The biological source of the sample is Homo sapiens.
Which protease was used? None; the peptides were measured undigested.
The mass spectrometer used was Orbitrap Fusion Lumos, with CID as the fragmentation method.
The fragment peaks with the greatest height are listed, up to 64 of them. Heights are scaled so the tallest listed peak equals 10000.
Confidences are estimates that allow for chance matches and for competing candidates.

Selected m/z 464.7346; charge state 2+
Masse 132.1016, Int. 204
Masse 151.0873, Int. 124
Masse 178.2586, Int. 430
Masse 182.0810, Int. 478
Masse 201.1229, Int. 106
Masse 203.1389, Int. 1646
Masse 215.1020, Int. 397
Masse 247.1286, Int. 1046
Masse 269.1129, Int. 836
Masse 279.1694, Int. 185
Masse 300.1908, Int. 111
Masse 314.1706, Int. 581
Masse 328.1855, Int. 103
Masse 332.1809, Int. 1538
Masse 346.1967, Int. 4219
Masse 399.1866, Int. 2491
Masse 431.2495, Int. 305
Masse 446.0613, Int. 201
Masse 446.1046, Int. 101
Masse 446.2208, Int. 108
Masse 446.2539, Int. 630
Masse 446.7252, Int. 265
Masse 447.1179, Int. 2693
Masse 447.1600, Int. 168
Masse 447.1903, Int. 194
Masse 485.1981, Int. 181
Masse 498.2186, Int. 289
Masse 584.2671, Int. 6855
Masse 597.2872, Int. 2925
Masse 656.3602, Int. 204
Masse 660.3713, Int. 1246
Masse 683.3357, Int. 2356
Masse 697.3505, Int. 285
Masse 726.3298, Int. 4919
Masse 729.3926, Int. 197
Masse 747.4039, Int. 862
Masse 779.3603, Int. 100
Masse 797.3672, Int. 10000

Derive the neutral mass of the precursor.
That works out to 927.455 Da: (m/z − 1.00728) × 2.

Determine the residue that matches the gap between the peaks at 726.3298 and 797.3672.
The residue mass of alanine (A) is 71.0371, which matches the gap of 71.0374.

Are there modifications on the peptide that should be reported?
No, none.

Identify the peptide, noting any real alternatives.
VPDDAVEAL
Confidence in the match: high, 98%

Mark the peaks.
{"y1": 132.1016, "y2": 203.1389, "y3-H2O": 314.1706, "y3": 332.1809, "y4": 431.2495, "b5": 498.2186, "b6": 597.2872, "b7": 726.3298, "b8-H2O": 779.3603, "b8": 797.3672}